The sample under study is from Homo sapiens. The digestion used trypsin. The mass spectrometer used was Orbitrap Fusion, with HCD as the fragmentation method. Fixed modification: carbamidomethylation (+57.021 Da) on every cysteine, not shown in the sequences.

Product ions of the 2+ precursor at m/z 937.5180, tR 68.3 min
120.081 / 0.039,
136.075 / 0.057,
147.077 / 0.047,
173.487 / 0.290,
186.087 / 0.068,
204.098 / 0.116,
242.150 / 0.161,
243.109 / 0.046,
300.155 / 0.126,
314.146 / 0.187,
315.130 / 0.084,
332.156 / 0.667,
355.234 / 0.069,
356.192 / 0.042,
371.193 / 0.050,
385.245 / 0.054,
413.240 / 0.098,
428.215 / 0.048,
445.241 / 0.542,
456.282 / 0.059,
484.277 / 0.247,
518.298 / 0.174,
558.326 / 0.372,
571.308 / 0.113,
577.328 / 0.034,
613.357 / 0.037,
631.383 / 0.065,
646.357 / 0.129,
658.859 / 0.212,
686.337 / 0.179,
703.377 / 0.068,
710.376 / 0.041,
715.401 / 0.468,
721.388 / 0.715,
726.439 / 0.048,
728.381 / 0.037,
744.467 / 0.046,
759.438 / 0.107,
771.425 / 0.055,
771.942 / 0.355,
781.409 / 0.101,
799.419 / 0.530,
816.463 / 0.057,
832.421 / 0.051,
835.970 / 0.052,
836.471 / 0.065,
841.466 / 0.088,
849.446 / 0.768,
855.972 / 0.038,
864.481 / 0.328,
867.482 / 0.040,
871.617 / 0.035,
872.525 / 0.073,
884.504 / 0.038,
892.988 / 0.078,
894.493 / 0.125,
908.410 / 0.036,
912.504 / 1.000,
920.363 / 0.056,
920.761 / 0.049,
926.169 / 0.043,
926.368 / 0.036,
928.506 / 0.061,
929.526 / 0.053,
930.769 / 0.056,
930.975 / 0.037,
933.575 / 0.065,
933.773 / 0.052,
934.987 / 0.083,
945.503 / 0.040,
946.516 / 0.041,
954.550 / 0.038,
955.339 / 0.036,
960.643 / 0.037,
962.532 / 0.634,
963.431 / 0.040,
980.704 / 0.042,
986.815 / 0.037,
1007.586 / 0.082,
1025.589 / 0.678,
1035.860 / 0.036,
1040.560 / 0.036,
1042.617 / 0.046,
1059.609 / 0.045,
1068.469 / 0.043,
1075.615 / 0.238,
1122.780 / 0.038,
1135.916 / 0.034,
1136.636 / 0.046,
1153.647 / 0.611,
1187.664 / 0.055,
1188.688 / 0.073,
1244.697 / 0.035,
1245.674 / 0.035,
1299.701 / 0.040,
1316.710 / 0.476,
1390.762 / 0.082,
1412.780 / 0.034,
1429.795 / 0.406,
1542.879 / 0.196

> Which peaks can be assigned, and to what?
147.077 y2, 204.098 y3, 332.156 y4, 445.241 y5, 558.326 y6, 721.388 y7, 849.446 y8, 962.532 y9, 1075.615 y10, 1390.762 y13, 300.155 b3, 413.240 b4, 484.277 b5, 571.308 b6, 686.337 b7, 799.419 b8, 912.504 b9, 1025.589 b10, 1153.647 b11, 1316.710 b12, 1429.795 b13, 1542.879 b14, 186.087 y3-H2O, 314.146 y4-H2O, 315.130 y4-NH3, 428.215 y5-NH3, 832.421 y8-NH3, 945.503 y9-NH3, 781.409 b8-H2O, 894.493 b9-H2O, 1007.586 b10-H2O, 1412.780 b13-NH3, 385.245 a4, 456.282 a5, 771.425 a8, 884.504 a9, 928.506 parent-H2O²⁺, 242.150 int LQ, 243.109 int QGG, 355.234 int LLQ, 356.192 int LQGG, 371.193 int ADLA, 518.298 int LLQY, 136.075 imm. Y

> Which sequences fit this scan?
LADLASDLLLQYLLQGGA
Estimated confidence: 99%

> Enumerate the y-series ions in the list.
y2, y3, y4, y5, y6, y7, y8, y9, y10 and y13.